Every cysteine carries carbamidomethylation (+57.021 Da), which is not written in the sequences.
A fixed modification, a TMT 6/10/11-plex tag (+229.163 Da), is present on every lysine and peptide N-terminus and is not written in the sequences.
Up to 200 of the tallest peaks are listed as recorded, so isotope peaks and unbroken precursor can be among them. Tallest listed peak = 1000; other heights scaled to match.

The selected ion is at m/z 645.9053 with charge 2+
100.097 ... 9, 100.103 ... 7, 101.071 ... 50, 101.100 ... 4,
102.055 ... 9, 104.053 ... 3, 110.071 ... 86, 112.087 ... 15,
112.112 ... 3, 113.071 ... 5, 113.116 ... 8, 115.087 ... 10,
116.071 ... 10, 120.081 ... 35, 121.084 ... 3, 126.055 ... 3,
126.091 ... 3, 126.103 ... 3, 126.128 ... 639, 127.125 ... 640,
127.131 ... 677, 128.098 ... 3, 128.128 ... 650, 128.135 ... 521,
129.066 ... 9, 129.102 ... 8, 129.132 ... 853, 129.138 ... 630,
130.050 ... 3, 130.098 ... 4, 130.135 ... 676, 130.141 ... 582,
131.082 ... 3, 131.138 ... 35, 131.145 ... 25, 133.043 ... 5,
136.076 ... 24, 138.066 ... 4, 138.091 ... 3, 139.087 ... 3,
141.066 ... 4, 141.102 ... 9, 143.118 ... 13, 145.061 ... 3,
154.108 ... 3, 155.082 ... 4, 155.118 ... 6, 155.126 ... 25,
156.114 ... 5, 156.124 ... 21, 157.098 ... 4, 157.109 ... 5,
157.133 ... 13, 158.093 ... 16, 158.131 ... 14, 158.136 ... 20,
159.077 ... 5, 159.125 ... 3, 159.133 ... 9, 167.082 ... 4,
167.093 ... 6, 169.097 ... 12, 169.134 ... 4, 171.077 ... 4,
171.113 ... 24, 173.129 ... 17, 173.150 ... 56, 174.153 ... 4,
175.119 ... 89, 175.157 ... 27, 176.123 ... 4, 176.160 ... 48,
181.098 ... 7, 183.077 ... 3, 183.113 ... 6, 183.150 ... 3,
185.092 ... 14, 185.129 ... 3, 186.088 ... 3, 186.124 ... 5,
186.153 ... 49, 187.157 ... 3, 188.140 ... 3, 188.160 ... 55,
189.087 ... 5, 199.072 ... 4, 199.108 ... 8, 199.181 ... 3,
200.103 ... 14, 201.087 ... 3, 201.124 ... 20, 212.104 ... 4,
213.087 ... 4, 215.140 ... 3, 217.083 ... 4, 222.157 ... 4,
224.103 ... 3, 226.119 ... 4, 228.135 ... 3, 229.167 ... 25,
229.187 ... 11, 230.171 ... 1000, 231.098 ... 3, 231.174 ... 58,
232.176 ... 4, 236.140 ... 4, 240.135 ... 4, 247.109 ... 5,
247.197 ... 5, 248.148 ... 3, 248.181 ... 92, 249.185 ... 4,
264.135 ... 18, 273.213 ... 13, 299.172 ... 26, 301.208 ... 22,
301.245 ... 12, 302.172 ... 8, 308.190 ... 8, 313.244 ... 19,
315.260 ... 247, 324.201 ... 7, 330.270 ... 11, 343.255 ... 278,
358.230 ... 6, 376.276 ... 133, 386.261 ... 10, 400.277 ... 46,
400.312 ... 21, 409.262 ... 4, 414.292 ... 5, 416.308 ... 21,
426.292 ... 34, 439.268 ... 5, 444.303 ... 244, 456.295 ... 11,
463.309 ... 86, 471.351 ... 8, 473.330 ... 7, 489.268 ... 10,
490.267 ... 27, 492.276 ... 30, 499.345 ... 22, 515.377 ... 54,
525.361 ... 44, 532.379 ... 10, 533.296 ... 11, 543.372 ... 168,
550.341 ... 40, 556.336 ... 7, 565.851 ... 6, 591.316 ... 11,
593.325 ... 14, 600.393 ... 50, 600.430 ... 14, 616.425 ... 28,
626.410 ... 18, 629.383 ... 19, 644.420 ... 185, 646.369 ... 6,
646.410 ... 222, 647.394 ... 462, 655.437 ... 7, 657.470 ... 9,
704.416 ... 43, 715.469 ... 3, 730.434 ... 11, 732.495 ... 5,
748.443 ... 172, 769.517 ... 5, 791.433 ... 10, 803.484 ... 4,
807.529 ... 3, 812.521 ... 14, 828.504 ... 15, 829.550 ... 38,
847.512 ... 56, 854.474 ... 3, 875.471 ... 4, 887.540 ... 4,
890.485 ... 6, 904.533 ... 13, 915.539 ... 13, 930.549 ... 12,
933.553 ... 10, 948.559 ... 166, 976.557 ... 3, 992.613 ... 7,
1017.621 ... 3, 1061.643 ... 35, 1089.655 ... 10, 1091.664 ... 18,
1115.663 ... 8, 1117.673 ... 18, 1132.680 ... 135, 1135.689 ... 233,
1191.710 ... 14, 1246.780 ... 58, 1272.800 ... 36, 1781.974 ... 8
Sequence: ITVTPSSK
Confidence: 99%
Molecular formula: C52[13C]8H105N11[15N]2O17; Calculated monoisotopic mass: 1289.7960 Da; Error: -0.0 ppm; Matched intensity: 73%; Backbone bonds with an ion: 7 of 7; Stretches of unproven order: none
Peak labels: {"376.276": "y(1) +K", "463.309": "y(2) +S", "550.341": "y(3) +S", "324.201": "y(4)^2 +P", "748.443": "y(5) +T", "847.512": "y(6) +V", "948.559": "y(7) +T", "343.255": "b(1) +I", "444.303": "b(2) +T", "543.372": "b(3) +V", "828.504": "b(6) +TPS", "915.539": "b(7) +S", "629.383": "y(4)-18", "730.434": "y(5)-18", "930.549": "y(7)-18", "426.292": "b(2)-18", "525.361": "b(3)-18", "626.410": "b(4)-18", "315.260": "a(1)", "416.308": "a(2)", "515.377": "a(3)", "887.540": "a(7)", "302.172": "internal TVT", "230.171": "cleaved tag", "126.128": "reporter ion", "127.125": "reporter ion", "127.131": "reporter ion", "128.128": "reporter ion", "128.135": "reporter ion", "129.132": "reporter ion", "129.138": "reporter ion", "130.135": "reporter ion", "130.141": "reporter ion", "131.138": "reporter ion", "131.145": "reporter ion", "231.174": "cleaved tag M+1", "232.176": "cleaved tag M+2"}

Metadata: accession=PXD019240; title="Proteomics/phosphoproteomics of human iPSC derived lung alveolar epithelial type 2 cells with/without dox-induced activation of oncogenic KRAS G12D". The biological source of the sample is Homo sapiens. Sample conditions: strain: iPSC line with NKX2-1 GFP and SFTPC tdTomato reporters; material: iPSC-derived alveolar epithelial type 2 cells; genotype: doxycycline-inducible KRAS G12D in AAVS1; extract: whole proteome; tmt mix: doxycycline vs vehicle. Digestion of the proteins employed trypsin. Acquired on Q Exactive HF-X. The software merged each recognised isotope cluster into one peak at charge 1.